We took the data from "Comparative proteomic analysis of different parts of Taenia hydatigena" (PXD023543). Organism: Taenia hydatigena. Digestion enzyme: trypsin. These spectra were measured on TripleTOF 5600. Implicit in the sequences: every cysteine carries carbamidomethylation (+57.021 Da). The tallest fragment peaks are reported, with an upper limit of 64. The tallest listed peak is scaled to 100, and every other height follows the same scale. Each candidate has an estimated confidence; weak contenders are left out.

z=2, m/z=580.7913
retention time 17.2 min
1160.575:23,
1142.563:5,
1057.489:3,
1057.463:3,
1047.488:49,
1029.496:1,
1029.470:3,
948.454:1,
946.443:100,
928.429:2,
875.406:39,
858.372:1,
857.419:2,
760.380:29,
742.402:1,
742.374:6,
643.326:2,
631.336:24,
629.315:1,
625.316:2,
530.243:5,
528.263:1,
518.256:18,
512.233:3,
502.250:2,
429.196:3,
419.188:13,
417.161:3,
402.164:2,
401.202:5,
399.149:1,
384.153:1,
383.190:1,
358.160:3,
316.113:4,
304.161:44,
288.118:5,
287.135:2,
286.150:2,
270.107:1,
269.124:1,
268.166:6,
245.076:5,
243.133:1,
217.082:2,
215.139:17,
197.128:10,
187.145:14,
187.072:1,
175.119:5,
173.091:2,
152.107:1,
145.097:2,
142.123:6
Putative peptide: ITADELVDER
Estimated probability: 99%
Competing matches: none in contention
Calculated mass: 1159.5721 Da
Precursor error: -3.5 ppm
Matched intensity: 94%
Bonds covered: 9 of 9
Order taken from the database: none
Fragment annotation:
m/z 175.119: y1
m/z 304.161: y2
m/z 419.188: y3
m/z 518.256: y4
m/z 631.336: y5
m/z 760.380: y6
m/z 875.406: y7
m/z 946.443: y8
m/z 1047.488: y9
m/z 215.139: b2
m/z 401.202: b4
m/z 530.243: b5
m/z 643.326: b6
m/z 742.402: b7
m/z 857.419: b8
m/z 286.150: y2-H2O
m/z 287.135: y2-NH3
m/z 402.164: y3-NH3
m/z 742.374: y6-H2O
m/z 858.372: y7-NH3
m/z 429.196: y7-H2O++
m/z 928.429: y8-H2O
m/z 197.128: b2-H2O
m/z 268.166: b3-H2O
m/z 383.190: b4-H2O
m/z 512.233: b5-H2O
m/z 625.316: b6-H2O
m/z 187.145: a2
m/z 502.250: a5
m/z 1160.575: parent
m/z 145.097: int TA-CO
m/z 173.091: int TA
m/z 187.072: int AD
m/z 217.082: int DE-CO
m/z 243.133: int EL
m/z 245.076: int DE
m/z 270.107: int TAD-H2O
m/z 288.118: int TAD
m/z 316.113: int ADE
m/z 358.160: int DEL
m/z 417.161: int TADE